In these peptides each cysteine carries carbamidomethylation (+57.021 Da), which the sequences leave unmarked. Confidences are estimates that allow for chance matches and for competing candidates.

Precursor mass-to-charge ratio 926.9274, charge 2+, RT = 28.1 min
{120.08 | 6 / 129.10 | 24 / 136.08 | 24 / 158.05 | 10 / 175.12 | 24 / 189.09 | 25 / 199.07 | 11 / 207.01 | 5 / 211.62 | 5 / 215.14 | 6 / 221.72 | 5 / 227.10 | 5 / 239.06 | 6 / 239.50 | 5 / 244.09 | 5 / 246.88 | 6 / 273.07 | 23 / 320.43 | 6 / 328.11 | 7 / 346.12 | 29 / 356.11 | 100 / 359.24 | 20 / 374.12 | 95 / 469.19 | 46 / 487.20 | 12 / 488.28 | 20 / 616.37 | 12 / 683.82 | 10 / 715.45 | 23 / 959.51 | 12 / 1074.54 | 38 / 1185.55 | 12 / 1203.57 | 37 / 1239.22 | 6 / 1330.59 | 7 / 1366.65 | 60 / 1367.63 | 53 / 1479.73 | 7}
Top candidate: [+42.0106]-DDTIYEDEDVKEAIR
Confidence in the match: high
Could also be: -
PTMs: acetylation on the N-terminus; Formula: C78H121N19O33; Intensity explained: 75%; Bond coverage: 12 of 14; Species: Homo sapiens; Precursor neutral mass: 1851.840 Da; Stretches of unproven order: E8-D9, A13-I14
Peak assignments: 136.08 -> imm Y, 158.05 -> b1+, 175.12 -> y1+, 215.14 -> internal-TI, 273.07 -> b2+, 346.12 -> a3+, 356.11 -> b3-H2O+, 359.24 -> y3+, 374.12 -> b3+, 469.19 -> b4-H2O+, 487.20 -> b4+, 488.28 -> y4+, 616.37 -> y5+, 683.82 -> y11++, 715.45 -> y6+, 959.51 -> y8+, 1074.54 -> y9+, 1203.57 -> y10+, 1366.65 -> y11+, 1479.73 -> y12+

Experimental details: Species sampled: Homo sapiens. Sample details: run type: fraction series; material: post-mortem brain tissue; clinical group: dementia; fraction: ERLIC fraction 19. Digestion: trypsin. The fragments were produced by HCD.